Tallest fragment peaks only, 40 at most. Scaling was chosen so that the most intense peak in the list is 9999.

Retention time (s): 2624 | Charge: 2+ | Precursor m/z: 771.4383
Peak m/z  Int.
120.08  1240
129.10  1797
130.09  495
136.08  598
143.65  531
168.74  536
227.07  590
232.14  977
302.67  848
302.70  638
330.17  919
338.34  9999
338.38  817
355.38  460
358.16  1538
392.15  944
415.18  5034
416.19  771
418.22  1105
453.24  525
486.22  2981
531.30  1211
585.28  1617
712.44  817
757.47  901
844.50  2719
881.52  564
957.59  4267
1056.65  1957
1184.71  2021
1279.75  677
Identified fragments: b4 415.18 | y8 957.59 | b5 486.22 | y7 844.50 | y11 1184.71 | y9 1056.65 | b6 585.28 | b3 358.16 | y4 531.30 | y3 418.22 | y2 232.14 | a3 330.17 | y6 757.47 | b2-H2O 227.07
ID: [Acetyl]-SDLGAVISLLLWGR
Confidence in the match: 99%
Elemental formula: C71H116N18O20
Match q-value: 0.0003
Source protein: Haptoglobin-related protein (HPR, P00739)
Position in protein: 2-15
Neutral mass: 1540.862 Da
Stretches of unproven order: S1-L3, G13-R14

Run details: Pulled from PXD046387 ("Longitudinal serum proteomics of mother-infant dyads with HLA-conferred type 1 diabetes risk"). The sample was obtained from Homo sapiens. The sample: material: serum; clinical group: HLA-conferred type 1 diabetes risk; time: time of delivery. The digest was prepared with trypsin. Fragmentation: HCD; instrument: Q Exactive HF.